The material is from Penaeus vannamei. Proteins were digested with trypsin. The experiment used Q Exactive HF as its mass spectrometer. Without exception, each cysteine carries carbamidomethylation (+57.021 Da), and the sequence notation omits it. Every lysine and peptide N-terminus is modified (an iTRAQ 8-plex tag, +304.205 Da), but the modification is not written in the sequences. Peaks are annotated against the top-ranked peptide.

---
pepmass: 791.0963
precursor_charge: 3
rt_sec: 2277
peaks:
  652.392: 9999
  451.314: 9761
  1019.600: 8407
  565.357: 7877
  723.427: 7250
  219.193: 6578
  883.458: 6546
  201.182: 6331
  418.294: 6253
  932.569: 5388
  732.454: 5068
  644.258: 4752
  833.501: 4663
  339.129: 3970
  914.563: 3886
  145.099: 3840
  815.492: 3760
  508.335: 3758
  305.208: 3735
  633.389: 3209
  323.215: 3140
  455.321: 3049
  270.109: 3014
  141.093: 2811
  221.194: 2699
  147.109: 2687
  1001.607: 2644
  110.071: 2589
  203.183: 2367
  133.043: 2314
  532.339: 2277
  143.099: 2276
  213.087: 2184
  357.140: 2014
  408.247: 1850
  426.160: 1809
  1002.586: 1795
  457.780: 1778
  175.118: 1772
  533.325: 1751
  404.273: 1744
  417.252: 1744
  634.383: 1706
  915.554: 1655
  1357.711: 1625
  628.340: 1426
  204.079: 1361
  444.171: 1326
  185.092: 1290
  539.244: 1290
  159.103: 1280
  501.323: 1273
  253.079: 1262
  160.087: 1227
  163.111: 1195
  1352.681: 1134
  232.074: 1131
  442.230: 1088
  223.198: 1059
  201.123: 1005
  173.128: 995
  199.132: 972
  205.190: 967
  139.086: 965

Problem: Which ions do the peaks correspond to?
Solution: 451.314 = y1 +K | 508.335 = y2 +G | 565.357 = y3 +G | 652.392 = y4 +S | 723.427 = y5 +A | 883.458 = y6 +C | 442.230 = y6^2 | 1352.681 = y11 | 418.294 = b1 +L | 532.339 = b2 +N | 633.389 = b3 +T | 732.454 = b4 +V | 833.501 = b5 +T | 932.569 = b6 +V | 1019.600 = b7 +S | 634.383 = y4-H2O | 815.492 = b5-H2O | 914.563 = b6-H2O | 915.554 = b6-NH3 | 1002.586 = b7-NH3 | 1357.711 = b11-H2O | 173.128 = int TV-CO | 185.092 = int SP | 201.123 = int TV | 204.079 = int CA-CO | 213.087 = int PD | 232.074 = int CA | 270.109 = int PDG | 357.140 = int SPDG | 133.043 = C(cam) immonium

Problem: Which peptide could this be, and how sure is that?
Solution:
1. LNTVTVSPDGSLCASGGK	0.99

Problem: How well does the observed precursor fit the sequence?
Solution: That is an error of -0.2 ppm, since the calculated m/z is 791.0964.